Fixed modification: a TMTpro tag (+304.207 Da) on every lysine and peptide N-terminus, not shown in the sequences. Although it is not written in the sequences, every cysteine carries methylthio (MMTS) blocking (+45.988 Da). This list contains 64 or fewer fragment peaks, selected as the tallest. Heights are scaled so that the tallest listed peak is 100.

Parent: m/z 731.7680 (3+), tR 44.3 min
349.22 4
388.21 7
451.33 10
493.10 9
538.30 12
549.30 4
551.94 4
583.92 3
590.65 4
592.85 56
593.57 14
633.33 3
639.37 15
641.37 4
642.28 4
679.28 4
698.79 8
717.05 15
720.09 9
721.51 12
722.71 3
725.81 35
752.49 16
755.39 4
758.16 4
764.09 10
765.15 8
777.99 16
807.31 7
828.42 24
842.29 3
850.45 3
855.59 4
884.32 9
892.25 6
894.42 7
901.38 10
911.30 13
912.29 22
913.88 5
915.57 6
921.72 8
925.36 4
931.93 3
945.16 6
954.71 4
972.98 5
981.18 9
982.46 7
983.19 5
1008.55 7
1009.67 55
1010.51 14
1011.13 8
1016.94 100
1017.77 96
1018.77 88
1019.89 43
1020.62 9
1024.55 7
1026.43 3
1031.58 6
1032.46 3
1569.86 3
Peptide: STSVTNDKLTSK
How sure: 0.99
Mods: only the fixed ones; Intensity explained: 32%; Backbone bonds with an ion: 8 of 11; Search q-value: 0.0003; Protein: Sp110 nuclear body protein (SP110, Q9HB58); Protein positions: 192-203; Protein's organism: Homo sapiens; Neutral mass: 2192.282 Da; Residues whose order the peaks leave open: T2-V4, T5-N6
Assignments: 592.85 [y5^2]; 1009.67 [b7]; 725.81 [p-H2O^3]; 828.42 [b10^2]; 752.49 [y4]; 777.99 [b9^2]; 639.37 [y3]; 1010.51 [b7 M+1]; 538.30 [y2]; 721.51 [b8^2]; 901.38 [y11^2]; 451.33 [y1]; 894.42 [b6]; 641.37 [y6-H2O^2]; 758.16 [y8^2]; 679.28 [b4]

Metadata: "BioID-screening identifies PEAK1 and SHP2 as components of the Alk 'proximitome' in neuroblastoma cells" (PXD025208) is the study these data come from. Sample source (organism): Homo sapiens. Sample details: strain: neuroblastoma cell line expressing inducible ALK-BirA*; material: cells; extract: streptavidin pull-down of biotinylated proteins. Proteins were digested with trypsin. Mass spectrometer Orbitrap Fusion Lumos, fragmentation CID. Fragment tolerance: 0.5 m/z.